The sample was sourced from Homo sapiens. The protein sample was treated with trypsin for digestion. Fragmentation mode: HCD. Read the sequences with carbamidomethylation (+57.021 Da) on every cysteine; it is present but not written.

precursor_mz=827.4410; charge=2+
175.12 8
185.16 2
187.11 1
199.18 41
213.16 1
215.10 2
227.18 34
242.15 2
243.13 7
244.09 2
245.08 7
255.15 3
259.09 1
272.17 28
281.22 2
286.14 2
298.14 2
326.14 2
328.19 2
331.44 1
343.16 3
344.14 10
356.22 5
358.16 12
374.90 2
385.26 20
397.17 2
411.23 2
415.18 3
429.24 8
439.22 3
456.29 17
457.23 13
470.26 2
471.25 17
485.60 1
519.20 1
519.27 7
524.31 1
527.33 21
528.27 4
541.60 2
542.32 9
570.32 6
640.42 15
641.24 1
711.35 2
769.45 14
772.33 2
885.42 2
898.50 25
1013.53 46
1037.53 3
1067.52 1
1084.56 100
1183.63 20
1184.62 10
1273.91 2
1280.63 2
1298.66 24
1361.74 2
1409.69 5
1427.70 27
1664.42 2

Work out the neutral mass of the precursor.
Computed: 1652.867 Da. Method: (m/z − 1.00728) × 2.

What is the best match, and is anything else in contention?
ILQ[+0.9840]DVADEEIAALPR [high, 99%]

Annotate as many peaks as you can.
y10 at 1084.56, y9 at 1013.53, a2 at 199.18, b2 at 227.18, y2 at 272.17, y13 at 1427.70, y8 at 898.50, y12 at 1298.66, y5 at 527.33, y11 at 1183.63, y3 at 385.26, b4 at 471.25, y4 at 456.29, y6 at 640.42, y7 at 769.45, internal LQ[+0.9840]DV at 457.23, internal LQ[+0.9840]D at 358.16, internal Q[+0.9840]DV at 344.14, a5 at 542.32, y1 at 175.12, internal LQ[+0.9840] at 243.13, internal Q[+0.9840]D at 245.08, b5 at 570.32, b3 at 356.22, y13-H2O at 1409.69, y2-NH3 at 255.15, internal Q[+0.9840]DVA at 415.18, internal DVA at 286.14, internal DV at 215.10, b8 at 885.42, internal DV-CO at 187.11, internal EE at 259.09